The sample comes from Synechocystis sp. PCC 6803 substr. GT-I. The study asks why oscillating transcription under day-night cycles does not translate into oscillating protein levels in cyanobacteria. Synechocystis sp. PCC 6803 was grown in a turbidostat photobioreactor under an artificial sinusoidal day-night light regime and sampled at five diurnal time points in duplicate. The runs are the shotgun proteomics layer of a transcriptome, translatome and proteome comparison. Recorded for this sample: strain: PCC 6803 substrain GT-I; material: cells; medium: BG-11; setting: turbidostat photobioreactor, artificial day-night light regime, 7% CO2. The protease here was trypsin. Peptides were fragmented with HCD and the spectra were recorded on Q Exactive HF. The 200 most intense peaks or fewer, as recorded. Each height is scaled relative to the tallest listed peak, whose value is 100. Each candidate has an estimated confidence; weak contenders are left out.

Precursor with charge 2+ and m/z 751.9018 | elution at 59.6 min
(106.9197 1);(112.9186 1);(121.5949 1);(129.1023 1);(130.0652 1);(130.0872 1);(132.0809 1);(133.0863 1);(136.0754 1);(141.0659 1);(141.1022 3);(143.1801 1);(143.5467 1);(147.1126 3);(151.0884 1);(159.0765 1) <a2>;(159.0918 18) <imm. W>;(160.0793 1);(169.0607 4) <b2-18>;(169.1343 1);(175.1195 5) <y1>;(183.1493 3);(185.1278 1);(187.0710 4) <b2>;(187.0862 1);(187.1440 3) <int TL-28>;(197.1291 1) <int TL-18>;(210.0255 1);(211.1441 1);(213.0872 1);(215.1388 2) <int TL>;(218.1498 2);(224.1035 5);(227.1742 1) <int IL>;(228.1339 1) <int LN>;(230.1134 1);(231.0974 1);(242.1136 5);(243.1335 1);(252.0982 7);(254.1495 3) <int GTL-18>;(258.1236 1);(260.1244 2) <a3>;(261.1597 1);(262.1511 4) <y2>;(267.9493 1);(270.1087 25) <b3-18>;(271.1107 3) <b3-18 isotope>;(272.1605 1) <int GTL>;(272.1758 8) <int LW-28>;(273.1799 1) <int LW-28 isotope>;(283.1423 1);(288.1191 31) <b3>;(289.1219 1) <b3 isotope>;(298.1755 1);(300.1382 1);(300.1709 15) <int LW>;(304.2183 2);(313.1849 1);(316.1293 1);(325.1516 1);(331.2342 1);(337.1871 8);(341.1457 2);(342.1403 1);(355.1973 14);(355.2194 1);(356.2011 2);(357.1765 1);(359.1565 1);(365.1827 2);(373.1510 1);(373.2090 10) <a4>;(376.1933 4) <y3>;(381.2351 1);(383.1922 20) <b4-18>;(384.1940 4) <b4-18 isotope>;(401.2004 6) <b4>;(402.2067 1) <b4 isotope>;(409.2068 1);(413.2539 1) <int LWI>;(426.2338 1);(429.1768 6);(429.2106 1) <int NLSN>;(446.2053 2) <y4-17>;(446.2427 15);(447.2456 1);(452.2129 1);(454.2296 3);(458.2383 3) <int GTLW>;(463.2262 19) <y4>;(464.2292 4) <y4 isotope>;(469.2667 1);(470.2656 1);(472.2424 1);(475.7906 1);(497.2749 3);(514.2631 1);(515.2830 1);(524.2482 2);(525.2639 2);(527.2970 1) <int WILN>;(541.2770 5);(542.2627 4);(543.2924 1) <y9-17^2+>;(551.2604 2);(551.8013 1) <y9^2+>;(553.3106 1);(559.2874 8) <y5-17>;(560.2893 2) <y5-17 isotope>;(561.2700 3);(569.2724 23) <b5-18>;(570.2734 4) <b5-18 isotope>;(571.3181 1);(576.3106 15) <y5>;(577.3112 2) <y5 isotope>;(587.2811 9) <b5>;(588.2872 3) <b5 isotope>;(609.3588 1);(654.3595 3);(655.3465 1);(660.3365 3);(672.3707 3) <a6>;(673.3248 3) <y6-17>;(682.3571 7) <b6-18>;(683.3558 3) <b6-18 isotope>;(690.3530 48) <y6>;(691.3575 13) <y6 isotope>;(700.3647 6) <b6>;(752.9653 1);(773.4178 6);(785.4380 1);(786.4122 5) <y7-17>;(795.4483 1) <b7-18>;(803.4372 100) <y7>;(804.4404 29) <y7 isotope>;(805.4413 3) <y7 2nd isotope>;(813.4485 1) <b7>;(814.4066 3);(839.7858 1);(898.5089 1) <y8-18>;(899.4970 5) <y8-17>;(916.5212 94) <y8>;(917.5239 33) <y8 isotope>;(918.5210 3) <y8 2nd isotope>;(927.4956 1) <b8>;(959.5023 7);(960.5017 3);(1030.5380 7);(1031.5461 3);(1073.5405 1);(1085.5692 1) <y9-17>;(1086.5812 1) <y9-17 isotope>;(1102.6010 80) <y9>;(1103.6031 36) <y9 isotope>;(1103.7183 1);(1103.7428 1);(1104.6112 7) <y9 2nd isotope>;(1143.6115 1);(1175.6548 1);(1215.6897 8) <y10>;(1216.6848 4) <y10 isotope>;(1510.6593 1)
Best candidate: EGTLWILNLSNSR (confidence 0.99)
Mods: none | Elemental formula: C66H107N19O21 | Calculated mass: 1501.7889 Da | Precursor mass error: +0.1 ppm | Cleavages seen: 11 of 12 | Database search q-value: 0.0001 | Taxon: Synechocystis sp. | Precursor neutral mass: 1501.789 Da
Probably co-isolated: AGTELAWLVDPMAK (2+, m/z 751.39): 147.1126 [y1], 218.1498 [y2], 230.1134 [b3], 359.1565 [b4], 446.2427 [y4], 472.2424 [b5], 561.2700 [y5], 660.3365 [y6], 773.4178 [y7], 959.5023 [y8], 1030.5380 [y9]